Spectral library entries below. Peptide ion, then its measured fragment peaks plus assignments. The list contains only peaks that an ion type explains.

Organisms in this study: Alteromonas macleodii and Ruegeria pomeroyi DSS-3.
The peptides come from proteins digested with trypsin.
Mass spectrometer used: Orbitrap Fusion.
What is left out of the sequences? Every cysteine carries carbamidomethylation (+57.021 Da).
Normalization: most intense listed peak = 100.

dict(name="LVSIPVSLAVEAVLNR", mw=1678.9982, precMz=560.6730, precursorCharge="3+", mz=np.array([185.164,572.351,501.314,800.463,402.245,213.160,169.133,282.181,175.119,871.497,1071.614,173.128,289.161,284.160,197.128,678.417,201.123,266.150,468.280,300.191,229.117,395.265,300.156,397.244,272.134,171.113,385.219,157.134,1267.745,272.161,185.129,254.149,228.134,984.582,158.092,862.542,683.382]), intensity=np.array([100.00,93.20,66.65,60.40,58.46,48.68,46.85,41.96,38.14,37.59,36.35,31.27,29.78,28.56,24.43,21.49,21.34,20.92,20.37,19.63,19.00,18.09,13.34,13.14,13.01,10.92,10.13,9.99,9.42,8.63,8.24,8.14,7.66,7.61,4.93,4.88,4.84]), ann=["a2","y5","y4","y7","y3","b2","int PV-CO","b3-H2O","y1","y8","y10","int SI-CO","y2","int PVS","int PV","b7-H2O","int SI","int PVS-H2O","int PVSLA","b3","int VE","b4-H2O","int AVE","int VSIP","y2-NH3","int AV","y3-NH3","int LA-CO","y12","int SLA","int LA","int SLA-H2O","int LN","y9","y1-NH3","b9-H2O","y6-H2O"])
Certainty: secure

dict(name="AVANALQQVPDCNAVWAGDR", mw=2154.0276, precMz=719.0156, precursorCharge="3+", mz=np.array([604.283,1260.542,703.351,418.204,175.119,558.197,257.124,427.229,1048.462,630.774,774.387,347.166,171.113,213.087,888.430,796.430,1163.487,540.315,895.500,356.192,487.160,370.208,373.117,410.202,523.286,1243.517,186.087,779.404,242.149,668.372,878.474,159.091,657.264,651.345,185.092,346.118,299.171,469.276,158.092,587.256,622.261,401.177,339.165,325.186,285.155]), intensity=np.array([100.00,89.21,55.76,38.16,31.84,30.69,27.98,26.03,23.75,23.11,21.75,19.37,19.29,18.26,18.23,18.05,16.14,16.05,15.86,15.42,14.98,14.95,14.55,14.39,12.89,12.45,12.29,12.21,11.61,10.35,9.76,9.48,9.37,8.01,7.17,6.84,6.73,6.60,6.57,6.41,6.09,5.88,5.55,5.51,5.41]), ann=["y5","y11","y6","y4","y1","int PDCNA","int QQ","b5","y9","y11++","y7","y3","b2","int PD","y8","b8","y10","b6","b9","b4","int PDCN","int LQQ","int PDC","b5-NH3","b6-NH3","y11-NH3","int AN","b8-NH3","b3","b7","b9-NH3","imm. W","int PDCNAV","b7-NH3","int PD-CO","int CNA","int NAL","int LQQV","y1-NH3","y5-NH3","y11-NH3++","y4-NH3","b4-NH3","int QVP","int VAN"])
Certainty: secure